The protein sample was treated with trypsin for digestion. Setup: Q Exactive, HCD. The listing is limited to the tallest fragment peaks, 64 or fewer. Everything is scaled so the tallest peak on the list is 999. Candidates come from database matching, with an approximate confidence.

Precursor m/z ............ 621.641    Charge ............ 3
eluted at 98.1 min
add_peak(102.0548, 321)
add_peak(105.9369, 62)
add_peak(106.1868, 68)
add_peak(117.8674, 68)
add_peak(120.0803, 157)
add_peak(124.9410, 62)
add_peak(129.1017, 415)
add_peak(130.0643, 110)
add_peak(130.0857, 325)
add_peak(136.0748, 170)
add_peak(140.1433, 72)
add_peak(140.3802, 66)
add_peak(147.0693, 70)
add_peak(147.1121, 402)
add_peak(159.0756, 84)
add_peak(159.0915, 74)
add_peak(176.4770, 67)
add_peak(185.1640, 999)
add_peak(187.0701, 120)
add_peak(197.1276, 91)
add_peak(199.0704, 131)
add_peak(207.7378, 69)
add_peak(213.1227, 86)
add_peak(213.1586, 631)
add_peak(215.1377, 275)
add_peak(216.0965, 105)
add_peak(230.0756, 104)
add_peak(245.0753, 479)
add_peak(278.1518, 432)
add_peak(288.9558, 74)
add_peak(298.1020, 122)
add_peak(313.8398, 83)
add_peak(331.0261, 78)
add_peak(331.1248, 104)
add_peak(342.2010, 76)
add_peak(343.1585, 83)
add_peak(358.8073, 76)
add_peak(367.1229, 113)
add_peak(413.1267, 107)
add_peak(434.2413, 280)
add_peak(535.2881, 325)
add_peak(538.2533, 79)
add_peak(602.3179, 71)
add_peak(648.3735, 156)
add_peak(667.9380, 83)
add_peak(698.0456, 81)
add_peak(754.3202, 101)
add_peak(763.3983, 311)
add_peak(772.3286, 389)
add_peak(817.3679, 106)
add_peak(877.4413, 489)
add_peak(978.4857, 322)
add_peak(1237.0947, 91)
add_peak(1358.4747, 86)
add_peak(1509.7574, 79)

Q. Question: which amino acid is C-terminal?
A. Lysine (K)

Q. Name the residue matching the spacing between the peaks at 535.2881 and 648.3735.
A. The difference is 113.0854, which corresponds to leucine or isoleucine (L/I), residue mass 113.0841.

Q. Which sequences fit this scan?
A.
  VLEDADELTNDLTGVMK (near certain)

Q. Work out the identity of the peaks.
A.
185.16: a2
213.16: b2
877.44: y8
245.08: internal ED
278.15: y2
129.10: y1-H2O
147.11: y1
772.33: b7
130.09: y1-NH3
535.29: y5
978.49: y9
102.05: imm(E)
763.40: y7
434.24: y4
215.14: internal LT
648.37: y6
187.07: internal DA
817.37: y15-NH3(2+)
216.10: internal TN
230.08: internal ND
331.12: internal TND
754.32: b7-H2O
197.13: internal LT-H2O
159.08: internal TG
343.16: internal NDL
342.20: b3

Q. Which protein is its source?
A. Spectrin beta chain (Bma-unc-70, A0A1I9G2K0), residues 1031 to 1047; it is shared, with other genes numbering 1.

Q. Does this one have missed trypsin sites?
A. Zero missed sites.

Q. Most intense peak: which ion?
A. m/z 185.1640 is assigned as a2, that is, the first 2 residues (VL), charge 1+, minus CO.